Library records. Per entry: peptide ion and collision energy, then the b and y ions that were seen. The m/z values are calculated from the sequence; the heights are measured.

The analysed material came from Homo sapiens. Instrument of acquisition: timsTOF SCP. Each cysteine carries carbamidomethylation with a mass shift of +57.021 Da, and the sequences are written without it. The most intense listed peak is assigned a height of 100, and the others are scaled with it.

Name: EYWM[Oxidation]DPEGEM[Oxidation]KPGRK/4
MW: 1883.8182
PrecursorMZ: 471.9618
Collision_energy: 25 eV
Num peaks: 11
366.71 100 y6(2+)
457.29 83 y4
459.74 78 y8(2+)
524.27 66 y9(2+)
572.79 79 y10(2+)
585.38 26 y5
630.31 65 y11(2+)
703.82 56 y12(2+)
732.42 54 y6
741.25 7 b5
918.48 36 y8

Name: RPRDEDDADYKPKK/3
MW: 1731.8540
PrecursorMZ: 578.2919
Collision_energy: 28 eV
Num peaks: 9
275.21 41 y2
372.26 32 y3
442.70 23 b7(2+)
500.36 49 y4
525.29 49 b4
535.73 69 b9(2+)
540.27 85 y9(2+)
663.42 21 y5
681.31 100 b11(2+)

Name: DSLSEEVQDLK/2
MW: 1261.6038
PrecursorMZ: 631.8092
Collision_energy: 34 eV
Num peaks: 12
260.20 61 y2
316.15 86 b3
375.22 54 y3
403.18 54 b4
503.28 100 y4
602.35 56 y5
661.27 56 b6
731.39 49 y6
760.34 25 b7
860.44 43 y7
947.47 78 y8
1060.55 68 y9

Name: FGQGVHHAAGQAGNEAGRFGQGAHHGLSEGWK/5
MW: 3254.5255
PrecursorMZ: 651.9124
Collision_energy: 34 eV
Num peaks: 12
333.19 55 y2
390.18 100 b4
390.21 58 y3
457.23 81 y8(2+)
519.26 49 y4
525.76 85 y9(2+)
545.76 31 b11(2+)
581.28 93 b12(2+)
606.29 72 y5
776.39 37 y7
913.45 22 y8
1050.51 28 y9

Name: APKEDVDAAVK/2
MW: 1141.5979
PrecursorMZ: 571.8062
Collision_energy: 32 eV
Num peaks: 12
297.19 46 b3
388.26 34 y4
426.23 26 b4
503.28 17 y5
541.26 20 b5
717.38 40 y7
755.36 27 b7
826.39 34 b8
846.42 100 y8
897.43 17 b9
974.52 33 y9
996.50 49 b10

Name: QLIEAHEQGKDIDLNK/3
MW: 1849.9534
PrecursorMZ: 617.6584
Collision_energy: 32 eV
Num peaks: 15
374.24 62 y3
411.21 54 b7(2+)
423.24 94 y7(2+)
451.75 65 y8(2+)
489.27 53 y4
580.30 83 y10(2+)
602.35 53 y5
648.83 100 y11(2+)
684.35 77 y12(2+)
717.38 14 y6
748.87 88 y13(2+)
821.42 31 b7
902.49 60 y8
1159.60 71 y10
1496.73 6 y13

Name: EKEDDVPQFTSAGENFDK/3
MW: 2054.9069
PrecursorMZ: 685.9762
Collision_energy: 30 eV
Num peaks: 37
258.14 15 b2
262.14 9 y2
355.16 18 y6(2+)
358.66 15 b6(2+)
387.19 17 b3
390.68 19 y7(2+)
407.18 19 b7(2+)
409.21 25 y3
434.20 22 y8(2+)
471.21 30 b8(2+)
484.72 100 y9(2+)
502.21 4 b4
523.25 27 y4
544.75 37 b9(2+)
558.25 30 y10(2+)
595.27 35 b10(2+)
617.24 18 b5
622.28 12 y11(2+)
638.79 19 b11(2+)
652.29 9 y5
670.81 77 y12(2+)
674.31 13 b12(2+)
702.82 22 b13(2+)
709.32 77 y6
716.31 59 b6
720.34 25 y13(2+)
767.34 11 b14(2+)
780.35 64 y7
813.36 25 b7
835.37 15 y15(2+)
867.38 95 y8
941.42 57 b8
968.43 52 y9
1088.49 6 b9
1115.50 22 y10
1189.54 9 b10
1243.56 7 y11

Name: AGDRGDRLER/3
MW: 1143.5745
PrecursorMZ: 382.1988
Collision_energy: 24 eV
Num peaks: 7
287.18 100 y4(2+)
373.20 64 y6(2+)
417.25 71 y3
485.74 61 b9(2+)
508.77 57 y8(2+)
572.24 99 b6
728.34 79 b7

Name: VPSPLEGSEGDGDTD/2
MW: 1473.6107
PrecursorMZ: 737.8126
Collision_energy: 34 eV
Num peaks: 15
350.12 40 y3
494.30 80 b5
522.17 64 y5
579.19 50 y6
623.34 21 b6
680.36 71 b7
767.39 28 b8
795.26 100 y8
852.29 45 y9
896.44 85 b9
953.46 26 b10
1068.48 46 b11
1125.51 21 b12
1191.46 48 y12
1240.53 32 b13

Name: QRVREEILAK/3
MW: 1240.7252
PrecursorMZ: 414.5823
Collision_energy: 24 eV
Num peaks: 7
331.23 47 y3
399.71 100 b6(2+)
444.32 37 y4
456.26 59 b7(2+)
512.80 89 b8(2+)
548.32 80 b9(2+)
573.36 33 y5